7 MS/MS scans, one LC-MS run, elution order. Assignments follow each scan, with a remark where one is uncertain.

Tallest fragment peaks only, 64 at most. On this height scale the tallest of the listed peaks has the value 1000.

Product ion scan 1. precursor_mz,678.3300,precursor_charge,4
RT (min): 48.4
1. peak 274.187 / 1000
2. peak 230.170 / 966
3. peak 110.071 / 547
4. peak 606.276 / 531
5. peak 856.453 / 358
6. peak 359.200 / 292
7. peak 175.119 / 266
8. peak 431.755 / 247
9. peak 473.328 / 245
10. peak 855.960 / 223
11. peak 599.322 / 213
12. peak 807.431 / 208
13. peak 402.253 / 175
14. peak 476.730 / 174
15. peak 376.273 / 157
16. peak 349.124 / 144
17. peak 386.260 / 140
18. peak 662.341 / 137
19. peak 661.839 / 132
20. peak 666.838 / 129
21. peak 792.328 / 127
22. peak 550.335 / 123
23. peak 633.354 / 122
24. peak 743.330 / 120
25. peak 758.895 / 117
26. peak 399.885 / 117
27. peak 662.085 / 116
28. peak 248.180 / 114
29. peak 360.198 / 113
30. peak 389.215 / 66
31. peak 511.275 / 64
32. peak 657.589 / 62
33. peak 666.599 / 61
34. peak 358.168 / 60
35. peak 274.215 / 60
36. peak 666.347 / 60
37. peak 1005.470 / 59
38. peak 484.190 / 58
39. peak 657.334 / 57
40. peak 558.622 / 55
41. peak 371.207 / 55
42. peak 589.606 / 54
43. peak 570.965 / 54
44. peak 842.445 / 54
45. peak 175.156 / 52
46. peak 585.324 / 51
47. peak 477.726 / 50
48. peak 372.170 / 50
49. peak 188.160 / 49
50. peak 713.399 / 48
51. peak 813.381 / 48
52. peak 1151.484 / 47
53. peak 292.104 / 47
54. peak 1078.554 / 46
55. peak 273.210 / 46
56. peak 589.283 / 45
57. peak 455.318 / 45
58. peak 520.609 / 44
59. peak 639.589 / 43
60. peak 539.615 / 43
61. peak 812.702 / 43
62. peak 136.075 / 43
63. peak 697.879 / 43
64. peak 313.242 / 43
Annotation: y1 175.119 | y2 274.187 | y3 389.215 | y7 792.328 | b3 606.276 | b4 743.330 | b4++ 372.170 | b6++ 599.322 | b6+++ 399.885 | b9+++ 520.609 | b10+++ 539.615 | b11+++ 558.622 | b18+++ 812.702 | y3-H2O 371.207 | immonium H 110.071 | cleaved tag 230.170
Proposed peptide: [TMT6plex]-TC[Carbamidomethyl]DHPK[TMT6plex]PQHGGPFC[Carbamidomethyl]AGDDVR as its M+1 isotope (confidence 98%)

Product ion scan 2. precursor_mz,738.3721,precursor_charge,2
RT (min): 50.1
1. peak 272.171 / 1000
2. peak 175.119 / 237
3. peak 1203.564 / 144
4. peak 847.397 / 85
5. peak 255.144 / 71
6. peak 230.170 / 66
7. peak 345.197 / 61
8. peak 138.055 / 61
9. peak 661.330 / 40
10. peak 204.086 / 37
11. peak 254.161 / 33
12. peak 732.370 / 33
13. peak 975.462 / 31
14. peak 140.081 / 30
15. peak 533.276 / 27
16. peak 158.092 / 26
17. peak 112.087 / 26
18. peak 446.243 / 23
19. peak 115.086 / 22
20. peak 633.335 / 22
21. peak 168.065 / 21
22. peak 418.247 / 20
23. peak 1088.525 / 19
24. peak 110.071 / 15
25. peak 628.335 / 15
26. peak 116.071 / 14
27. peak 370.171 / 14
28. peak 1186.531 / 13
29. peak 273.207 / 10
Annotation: y1 175.119 | y2 272.171 | y5 628.335 | b1 345.197 | b2 446.243 | b3 533.276 | b4 661.330 | b5 732.370 | b6 847.397 | b7 975.462 | b9 1203.564 | y1-NH3 158.092 | y2-H2O 254.161 | y2-NH3 255.144 | y3-NH3 370.171 | b9-NH3 1186.531 | a2 418.247 | a4 633.335 | immonium R-NH3 112.087 | cleaved tag 230.170
Proposed peptide: [TMT6plex]-DTSQADQIDPR as its M+1 isotope (confidence 99%)

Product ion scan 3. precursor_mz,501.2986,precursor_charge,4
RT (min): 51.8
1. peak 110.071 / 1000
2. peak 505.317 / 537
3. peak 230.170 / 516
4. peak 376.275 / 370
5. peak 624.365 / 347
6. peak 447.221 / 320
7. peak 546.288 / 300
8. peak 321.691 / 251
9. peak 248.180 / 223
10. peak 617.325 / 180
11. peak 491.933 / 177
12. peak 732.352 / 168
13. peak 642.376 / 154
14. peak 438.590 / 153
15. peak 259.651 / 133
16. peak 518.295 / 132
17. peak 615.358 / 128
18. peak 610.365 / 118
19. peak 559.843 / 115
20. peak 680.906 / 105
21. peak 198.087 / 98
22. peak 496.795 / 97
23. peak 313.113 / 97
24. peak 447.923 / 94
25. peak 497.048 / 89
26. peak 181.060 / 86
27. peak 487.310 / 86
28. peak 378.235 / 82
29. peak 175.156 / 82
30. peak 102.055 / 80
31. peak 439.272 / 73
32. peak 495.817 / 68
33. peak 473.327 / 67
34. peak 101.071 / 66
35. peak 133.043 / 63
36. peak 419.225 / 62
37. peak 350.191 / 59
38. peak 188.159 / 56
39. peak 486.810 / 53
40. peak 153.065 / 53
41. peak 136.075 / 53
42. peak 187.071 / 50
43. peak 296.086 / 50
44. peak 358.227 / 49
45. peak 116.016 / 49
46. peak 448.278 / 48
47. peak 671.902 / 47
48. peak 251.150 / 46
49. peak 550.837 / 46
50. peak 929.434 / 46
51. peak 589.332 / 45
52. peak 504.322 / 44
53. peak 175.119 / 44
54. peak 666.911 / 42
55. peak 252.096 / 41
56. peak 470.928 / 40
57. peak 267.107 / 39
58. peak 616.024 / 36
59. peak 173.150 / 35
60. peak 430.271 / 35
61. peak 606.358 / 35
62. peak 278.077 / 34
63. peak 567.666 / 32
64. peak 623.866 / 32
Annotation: y1 376.275 | y2 505.317 | b1 358.227 | b3 642.376 | b3++ 321.691 | b4++ 378.235 | y2-H2O 487.310 | b3-H2O 624.365 | immonium Q 101.071 | immonium E 102.055 | cleaved tag 230.170
Proposed peptide: [TMT6plex]-QRQLEERGVAVEK[TMT6plex] as its M+2 isotope (confidence 50%)

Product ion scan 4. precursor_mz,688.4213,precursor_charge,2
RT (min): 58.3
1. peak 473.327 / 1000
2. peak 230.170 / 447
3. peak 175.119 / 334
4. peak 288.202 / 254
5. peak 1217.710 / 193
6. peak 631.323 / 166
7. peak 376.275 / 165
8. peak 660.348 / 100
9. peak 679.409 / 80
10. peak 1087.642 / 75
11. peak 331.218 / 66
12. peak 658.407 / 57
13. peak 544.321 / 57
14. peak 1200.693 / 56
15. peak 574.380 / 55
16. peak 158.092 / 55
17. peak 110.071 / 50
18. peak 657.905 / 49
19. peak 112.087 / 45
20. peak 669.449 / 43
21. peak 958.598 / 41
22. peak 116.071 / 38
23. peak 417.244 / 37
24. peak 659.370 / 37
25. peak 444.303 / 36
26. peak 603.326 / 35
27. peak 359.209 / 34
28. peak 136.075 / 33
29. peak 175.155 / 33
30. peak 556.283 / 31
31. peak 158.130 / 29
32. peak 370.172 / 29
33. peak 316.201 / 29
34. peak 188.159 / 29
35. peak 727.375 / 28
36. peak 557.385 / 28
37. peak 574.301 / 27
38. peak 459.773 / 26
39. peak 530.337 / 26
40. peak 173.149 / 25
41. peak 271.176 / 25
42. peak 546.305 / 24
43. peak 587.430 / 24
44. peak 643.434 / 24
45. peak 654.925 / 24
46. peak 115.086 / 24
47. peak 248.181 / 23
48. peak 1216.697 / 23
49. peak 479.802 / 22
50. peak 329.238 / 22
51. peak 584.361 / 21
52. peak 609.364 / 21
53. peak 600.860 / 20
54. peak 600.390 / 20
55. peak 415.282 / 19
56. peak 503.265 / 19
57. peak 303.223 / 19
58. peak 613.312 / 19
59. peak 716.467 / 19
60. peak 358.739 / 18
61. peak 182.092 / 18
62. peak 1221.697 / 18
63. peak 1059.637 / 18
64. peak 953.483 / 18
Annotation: y1 175.119 | y2 288.202 | y3 417.244 | y5 659.370 | b1 587.430 | b2 716.467 | b4 958.598 | b4++ 479.802 | b5 1087.642 | b5++ 544.321 | b6++ 600.860 | y1-NH3 158.092 | y2-NH3 271.176 | a5 1059.637 | p-NH3++ 679.409 | immonium R-NH3 112.087 | cleaved tag 230.170
Proposed peptide: [TMT6plex]-K[TMT6plex]ELEELR as its M+1 isotope (confidence 95%)

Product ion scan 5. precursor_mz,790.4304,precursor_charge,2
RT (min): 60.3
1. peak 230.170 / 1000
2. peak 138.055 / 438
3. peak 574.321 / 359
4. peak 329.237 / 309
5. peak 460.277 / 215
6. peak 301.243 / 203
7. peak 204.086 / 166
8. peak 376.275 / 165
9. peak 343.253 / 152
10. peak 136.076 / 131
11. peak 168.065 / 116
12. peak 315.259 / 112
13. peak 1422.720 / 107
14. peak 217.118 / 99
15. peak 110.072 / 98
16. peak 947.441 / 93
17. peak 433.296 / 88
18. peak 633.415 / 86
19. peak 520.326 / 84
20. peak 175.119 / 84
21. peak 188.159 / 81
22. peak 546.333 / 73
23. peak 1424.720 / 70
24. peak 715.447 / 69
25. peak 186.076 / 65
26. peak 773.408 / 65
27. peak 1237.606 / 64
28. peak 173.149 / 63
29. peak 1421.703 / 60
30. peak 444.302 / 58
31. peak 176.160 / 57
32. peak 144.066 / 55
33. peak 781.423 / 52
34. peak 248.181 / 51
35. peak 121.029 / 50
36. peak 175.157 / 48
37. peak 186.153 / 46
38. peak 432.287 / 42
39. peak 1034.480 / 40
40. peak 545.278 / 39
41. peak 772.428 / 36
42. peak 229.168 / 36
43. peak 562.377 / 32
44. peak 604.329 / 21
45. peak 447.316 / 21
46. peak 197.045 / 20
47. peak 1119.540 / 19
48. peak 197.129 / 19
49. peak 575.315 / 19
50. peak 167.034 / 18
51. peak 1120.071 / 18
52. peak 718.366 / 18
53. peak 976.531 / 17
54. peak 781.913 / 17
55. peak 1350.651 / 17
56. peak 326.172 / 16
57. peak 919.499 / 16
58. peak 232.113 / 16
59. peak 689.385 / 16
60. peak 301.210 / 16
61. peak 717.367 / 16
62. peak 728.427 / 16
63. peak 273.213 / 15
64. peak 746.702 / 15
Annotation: y1 376.275 | y3 520.326 | y4 633.415 | y7 919.499 | y8 976.531 | y10 1237.606 | b1 343.253 | b2 444.302 | b3 604.329 | b5 718.366 | b7 947.441 | y9-NH3 1119.540 | a1 315.259 | p-H2O++ 781.423 | p-NH3++ 781.913 | cleaved tag 230.170
Proposed peptide: [TMT6plex]-ITC[Carbamidomethyl]GGNN[Deamidated]IGSK[TMT6plex] (confidence 75%) / [TMT6plex]-ITC[Carbamidomethyl]GGN[Deamidated]NIGSK[TMT6plex] (confidence 25%)
Positional isomers that this scan does not fully resolve.

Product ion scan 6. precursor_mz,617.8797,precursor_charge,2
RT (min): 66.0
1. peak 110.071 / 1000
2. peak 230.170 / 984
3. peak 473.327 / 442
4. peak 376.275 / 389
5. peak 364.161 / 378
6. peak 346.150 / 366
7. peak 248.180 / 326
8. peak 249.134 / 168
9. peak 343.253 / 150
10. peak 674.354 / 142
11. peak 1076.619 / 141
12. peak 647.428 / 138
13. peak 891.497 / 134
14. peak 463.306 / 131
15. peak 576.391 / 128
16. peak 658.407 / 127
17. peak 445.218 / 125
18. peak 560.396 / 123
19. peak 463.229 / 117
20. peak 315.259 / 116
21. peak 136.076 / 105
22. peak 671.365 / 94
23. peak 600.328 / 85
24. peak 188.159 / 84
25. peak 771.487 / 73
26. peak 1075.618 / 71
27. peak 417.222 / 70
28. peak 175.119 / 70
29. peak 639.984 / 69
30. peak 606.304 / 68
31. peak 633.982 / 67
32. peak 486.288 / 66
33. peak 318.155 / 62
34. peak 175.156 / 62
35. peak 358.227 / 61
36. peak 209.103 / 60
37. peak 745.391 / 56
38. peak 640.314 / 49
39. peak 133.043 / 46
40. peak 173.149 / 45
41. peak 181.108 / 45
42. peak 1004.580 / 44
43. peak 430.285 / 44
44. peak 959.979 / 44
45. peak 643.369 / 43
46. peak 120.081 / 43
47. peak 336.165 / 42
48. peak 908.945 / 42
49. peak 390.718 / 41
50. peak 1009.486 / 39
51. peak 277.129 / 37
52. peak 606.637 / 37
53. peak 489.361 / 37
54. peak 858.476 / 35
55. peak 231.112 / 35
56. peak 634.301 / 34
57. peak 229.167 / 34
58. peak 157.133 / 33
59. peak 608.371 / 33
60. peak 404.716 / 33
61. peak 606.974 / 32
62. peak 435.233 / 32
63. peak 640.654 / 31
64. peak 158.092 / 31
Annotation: y1 376.275 | y2 489.361 | y3 560.396 | y6 891.497 | b1 343.253 | b2 430.285 | b4 674.354 | b5 745.391 | b6 858.476 | a1 315.259 | p-H2O++ 608.371 | cleaved tag 230.170
Proposed peptide: [TMT6plex]-ISEDALK[TMT6plex] as its M+1 isotope (confidence 98%)

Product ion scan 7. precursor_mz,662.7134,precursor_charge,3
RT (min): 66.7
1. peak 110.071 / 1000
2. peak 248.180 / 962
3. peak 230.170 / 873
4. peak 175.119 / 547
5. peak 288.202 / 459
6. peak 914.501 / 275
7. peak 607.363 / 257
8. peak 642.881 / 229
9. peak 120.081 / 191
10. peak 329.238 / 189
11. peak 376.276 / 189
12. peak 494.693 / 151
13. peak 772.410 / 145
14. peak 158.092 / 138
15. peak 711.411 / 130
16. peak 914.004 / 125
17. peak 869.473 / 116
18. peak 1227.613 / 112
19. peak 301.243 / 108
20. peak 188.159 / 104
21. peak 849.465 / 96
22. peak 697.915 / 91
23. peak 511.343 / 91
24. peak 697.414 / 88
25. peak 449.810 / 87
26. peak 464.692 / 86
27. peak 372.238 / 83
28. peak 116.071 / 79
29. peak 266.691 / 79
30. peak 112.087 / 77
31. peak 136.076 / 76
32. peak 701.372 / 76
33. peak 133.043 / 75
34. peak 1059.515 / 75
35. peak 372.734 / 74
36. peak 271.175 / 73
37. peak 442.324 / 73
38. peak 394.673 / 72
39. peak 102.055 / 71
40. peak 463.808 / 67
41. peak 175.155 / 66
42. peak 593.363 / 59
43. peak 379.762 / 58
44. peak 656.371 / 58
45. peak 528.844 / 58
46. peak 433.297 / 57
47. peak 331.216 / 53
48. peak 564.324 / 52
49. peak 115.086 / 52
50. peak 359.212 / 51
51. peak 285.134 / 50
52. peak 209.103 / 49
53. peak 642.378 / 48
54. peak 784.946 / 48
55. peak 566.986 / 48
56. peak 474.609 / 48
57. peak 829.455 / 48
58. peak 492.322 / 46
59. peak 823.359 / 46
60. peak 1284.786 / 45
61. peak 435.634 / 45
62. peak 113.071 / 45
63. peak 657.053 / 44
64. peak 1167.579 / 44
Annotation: no assignments
Proposed peptide: no reliable match

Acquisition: Species sampled: Felis catus. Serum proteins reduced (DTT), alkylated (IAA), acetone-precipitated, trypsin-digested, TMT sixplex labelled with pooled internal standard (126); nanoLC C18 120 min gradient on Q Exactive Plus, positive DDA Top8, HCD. Sample details: material: serum. The peptides result from digestion with trypsin.